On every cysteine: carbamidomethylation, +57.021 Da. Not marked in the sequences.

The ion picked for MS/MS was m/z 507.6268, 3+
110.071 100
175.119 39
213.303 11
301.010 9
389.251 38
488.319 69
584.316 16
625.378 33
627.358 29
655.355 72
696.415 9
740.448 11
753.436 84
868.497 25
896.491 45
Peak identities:
mz,ion
175.119,y(1) +R
389.251,y(3) +TL
488.319,y(4) +V
625.378,y(5) +H
696.415,y(6) +A
753.436,y(7) +G
584.316,b(5)
655.355,b(6) +A
896.491,b(9) +IGA
627.358,a(6)
868.497,a(9)
110.071,H immonium
Rank 1: LREGQAIGAHVTLR (confident, 99%)
Modified residues: none; Calculated mass: 1519.8583 Da; Matched intensity: 95%; Bond coverage: 8 of 13; Stretches of unproven order: L1-Q5, T12-L13

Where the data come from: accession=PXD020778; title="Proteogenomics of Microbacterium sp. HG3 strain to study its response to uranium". Species of origin: Microbacterium sp. The sample: strain: HG3. Proteolysis was carried out with trypsin. Measurements were performed with Q Exactive HF as the instrument.